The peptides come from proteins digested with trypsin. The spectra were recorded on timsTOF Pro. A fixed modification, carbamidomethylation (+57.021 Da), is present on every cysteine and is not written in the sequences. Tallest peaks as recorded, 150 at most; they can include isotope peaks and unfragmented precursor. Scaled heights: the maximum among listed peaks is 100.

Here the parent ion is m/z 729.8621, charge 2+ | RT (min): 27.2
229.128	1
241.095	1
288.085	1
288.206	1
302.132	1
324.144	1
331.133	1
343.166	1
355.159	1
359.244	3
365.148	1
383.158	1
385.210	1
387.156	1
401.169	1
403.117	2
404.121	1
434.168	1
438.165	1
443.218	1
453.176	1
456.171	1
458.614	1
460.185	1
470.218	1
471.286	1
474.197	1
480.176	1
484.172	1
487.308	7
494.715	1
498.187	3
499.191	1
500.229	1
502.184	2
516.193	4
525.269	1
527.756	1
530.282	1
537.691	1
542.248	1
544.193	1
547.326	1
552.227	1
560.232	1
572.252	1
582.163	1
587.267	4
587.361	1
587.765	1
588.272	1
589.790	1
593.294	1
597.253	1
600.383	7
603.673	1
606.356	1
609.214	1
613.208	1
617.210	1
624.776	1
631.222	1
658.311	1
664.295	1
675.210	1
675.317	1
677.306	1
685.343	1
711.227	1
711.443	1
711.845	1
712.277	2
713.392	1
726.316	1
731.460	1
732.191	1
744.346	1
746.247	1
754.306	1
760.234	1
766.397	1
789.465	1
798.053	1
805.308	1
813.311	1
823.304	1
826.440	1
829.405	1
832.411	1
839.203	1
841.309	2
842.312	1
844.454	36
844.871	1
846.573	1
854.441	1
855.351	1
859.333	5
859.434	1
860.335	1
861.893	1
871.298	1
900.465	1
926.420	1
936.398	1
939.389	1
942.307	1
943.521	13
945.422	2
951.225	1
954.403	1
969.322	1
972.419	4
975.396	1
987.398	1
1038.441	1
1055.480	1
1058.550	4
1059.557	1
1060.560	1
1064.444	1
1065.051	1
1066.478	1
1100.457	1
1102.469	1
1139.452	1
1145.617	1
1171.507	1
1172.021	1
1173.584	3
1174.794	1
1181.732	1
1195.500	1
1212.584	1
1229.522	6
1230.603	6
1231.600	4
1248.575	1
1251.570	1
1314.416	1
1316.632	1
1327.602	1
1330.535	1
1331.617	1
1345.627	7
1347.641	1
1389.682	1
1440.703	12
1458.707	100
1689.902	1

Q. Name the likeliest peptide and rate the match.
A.
* LDGDDVDEIQAIR	99%

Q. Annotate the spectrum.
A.
288.085 → internal DGD
288.206 → y2
359.244 → y3
383.158 → b4-H2O
401.169 → b4
487.308 → y4
498.187 → b5-H2O
499.191 → b5-H2O isotope
516.193 → b5
597.253 → b6-H2O
600.383 → y5
712.277 → b7-H2O
826.440 → y7-H2O
841.309 → b8-H2O
842.312 → b8-H2O isotope
844.454 → y7
859.333 → b8
860.335 → b8 isotope
943.521 → y8
954.403 → b9-H2O
972.419 → b9
1058.550 → y9
1059.557 → y9 isotope
1060.560 → y9 2nd isotope
1100.457 → b10
1171.507 → b11
1173.584 → y10
1212.584 → y11-H2O
1230.603 → y11
1231.600 → y11 isotope
1327.602 → y12-H2O
1345.627 → y12
1458.707 → precursor

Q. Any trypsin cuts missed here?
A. It has none.

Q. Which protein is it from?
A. Titin (AM587_10015213, A0A0W8D4M7), residues 2798 to 2810 (not unique: other genes encoding it, 4).

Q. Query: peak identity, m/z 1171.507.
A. You are looking at b11 at m/z 1171.507, which corresponds to the first 11 residues (LDGDDVDEIQA), charge 1+.